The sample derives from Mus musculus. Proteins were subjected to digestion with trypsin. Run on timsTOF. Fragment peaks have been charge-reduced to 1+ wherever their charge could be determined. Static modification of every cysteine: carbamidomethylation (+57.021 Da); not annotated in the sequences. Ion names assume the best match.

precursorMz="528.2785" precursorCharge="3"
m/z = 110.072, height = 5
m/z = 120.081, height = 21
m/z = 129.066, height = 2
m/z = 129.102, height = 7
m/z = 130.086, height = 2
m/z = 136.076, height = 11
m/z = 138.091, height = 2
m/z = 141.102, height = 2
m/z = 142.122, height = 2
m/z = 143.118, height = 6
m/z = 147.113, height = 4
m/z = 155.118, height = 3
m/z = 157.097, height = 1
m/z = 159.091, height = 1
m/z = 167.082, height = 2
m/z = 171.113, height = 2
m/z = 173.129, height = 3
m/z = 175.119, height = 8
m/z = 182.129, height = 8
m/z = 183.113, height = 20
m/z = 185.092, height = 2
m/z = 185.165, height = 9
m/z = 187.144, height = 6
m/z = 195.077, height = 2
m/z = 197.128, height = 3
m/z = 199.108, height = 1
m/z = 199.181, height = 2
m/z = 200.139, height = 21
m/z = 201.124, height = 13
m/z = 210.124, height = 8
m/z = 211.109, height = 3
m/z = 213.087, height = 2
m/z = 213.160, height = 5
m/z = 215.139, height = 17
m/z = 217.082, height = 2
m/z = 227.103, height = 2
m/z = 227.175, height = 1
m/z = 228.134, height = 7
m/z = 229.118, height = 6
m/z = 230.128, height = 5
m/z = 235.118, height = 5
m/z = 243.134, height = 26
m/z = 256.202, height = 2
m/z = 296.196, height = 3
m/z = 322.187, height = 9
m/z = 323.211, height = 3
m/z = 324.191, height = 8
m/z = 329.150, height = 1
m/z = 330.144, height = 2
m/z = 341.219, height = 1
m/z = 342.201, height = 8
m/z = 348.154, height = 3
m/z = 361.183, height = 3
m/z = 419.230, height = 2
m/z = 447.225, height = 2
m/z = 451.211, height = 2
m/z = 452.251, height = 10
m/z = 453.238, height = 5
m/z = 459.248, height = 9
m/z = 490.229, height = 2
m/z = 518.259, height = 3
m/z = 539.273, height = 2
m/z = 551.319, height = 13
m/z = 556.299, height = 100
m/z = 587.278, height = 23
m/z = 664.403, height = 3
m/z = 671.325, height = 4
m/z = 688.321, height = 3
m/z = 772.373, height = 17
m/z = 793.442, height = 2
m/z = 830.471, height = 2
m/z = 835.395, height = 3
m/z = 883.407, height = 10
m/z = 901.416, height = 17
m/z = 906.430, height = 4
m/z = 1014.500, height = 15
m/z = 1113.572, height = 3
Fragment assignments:
175.12	y1 +R
322.19	y2 +F
459.25	y3 +H
230.13	y3++
556.30	y4 +P
671.33	y5 +D
772.37	y6 +T
901.42	y7 +E
451.21	y7++
1014.50	y8 +L
1113.57	y9 +V
228.13	b2 +QV
341.22	b3 +I
539.27	y4-NH3
883.41	y7-H2O
210.12	b2-H2O
211.11	b2-NH3
323.21	b3-H2O
324.19	b3-NH3
452.25	b4-H2O
453.24	b4-NH3
551.32	b5-H2O
664.40	b6-H2O
793.44	b7-H2O
200.14	a2
185.09	internal DP-CO
185.17	internal VI-CO
201.12	internal EV-CO
213.09	internal DP
213.16	internal VI
215.14	internal IE-CO
217.08	internal TD
229.12	internal EV
235.12	internal PH
243.13	internal IE
342.20	internal VIE
110.07	H immonium
120.08	F immonium
Sequence: QVIEVLETDPHFR [confident]
Calculated mass: 1581.8151 Da
Error: -0.9 ppm
Bonds covered: 11 of 12
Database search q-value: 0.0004
Species: Mus musculus
Neutral mass: 1581.814 Da
Residues the ladder does not order: Q1-V2